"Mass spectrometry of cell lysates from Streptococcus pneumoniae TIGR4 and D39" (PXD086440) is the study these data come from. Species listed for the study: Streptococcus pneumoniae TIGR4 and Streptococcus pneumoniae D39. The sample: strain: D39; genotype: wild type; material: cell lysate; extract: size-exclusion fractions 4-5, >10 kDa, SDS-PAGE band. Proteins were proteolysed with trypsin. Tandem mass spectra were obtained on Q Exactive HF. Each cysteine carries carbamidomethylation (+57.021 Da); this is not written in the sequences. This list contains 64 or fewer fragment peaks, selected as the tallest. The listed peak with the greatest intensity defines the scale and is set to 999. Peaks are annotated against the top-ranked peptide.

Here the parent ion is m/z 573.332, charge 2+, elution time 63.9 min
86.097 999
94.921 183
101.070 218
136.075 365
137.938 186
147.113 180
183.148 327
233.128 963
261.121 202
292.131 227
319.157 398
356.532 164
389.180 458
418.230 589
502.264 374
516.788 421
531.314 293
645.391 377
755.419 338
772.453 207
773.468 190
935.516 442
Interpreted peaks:
147.113 → y1 +K
319.157 → y3 +GD
418.230 → y4 +V
531.314 → y5 +I
772.453 → y7 +QL
935.516 → y8 +Y
516.788 → y9^2 +P
502.264 → b4
755.419 → y7-NH3
183.148 → a2
233.128 → PY-CO internal
261.121 → PY internal
389.180 → PYQ internal
86.097 → Imm-L/I
101.070 → Imm-Q
136.075 → Imm-Y
Likeliest peptide: IPYQLIVGDK, 99%
Elemental formula: C54H88N12O15
Calculated mass: 1144.6492 Da
Explained intensity: 84%
Source protein: Threonine--tRNA ligase (thrS, Q04JD7)
Organism: Streptococcus pneumoniae
Observed mass: 1144.649 Da
Order taken from the database: G8-D9